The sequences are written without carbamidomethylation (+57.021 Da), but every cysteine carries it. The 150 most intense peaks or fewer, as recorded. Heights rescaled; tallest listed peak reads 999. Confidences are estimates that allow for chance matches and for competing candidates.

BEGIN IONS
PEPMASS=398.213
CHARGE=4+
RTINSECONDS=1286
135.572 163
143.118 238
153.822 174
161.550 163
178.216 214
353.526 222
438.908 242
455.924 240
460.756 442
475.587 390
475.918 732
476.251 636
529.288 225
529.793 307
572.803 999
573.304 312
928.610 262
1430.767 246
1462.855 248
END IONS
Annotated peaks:
m/z 572.803: y9^2+
m/z 476.251: internal YQAL
m/z 460.756: y7^2+
m/z 573.304: y9^2+ isotope
m/z 438.908: y11^3+
m/z 529.288: y8^2+
Possible identities:
#1 FQGISHNYQALRR | 90%
Elemental formula: C70H108N24O19
Matched intensity: 44%
Backbone bonds with an ion: 4 of 12
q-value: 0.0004
Protein match: Uncharacterized protein (FEAC_06070, A0A0D8FWZ2)
Protein positions: 128-140
Organism: Ferrimicrobium acidiphilum
Precursor neutral mass: 1588.823 Da
Residues the ladder does not order: F1-Q2, G3-I4, N7-R13

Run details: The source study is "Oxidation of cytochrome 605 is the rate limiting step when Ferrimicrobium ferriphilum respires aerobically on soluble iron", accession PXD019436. Biological source: Ferrimicrobium acidiphilum DSM 19497. Sample details: strain: DSM 19497; material: cells. Digest: trypsin. Instrument and fragmentation method: Orbitrap Fusion, HCD.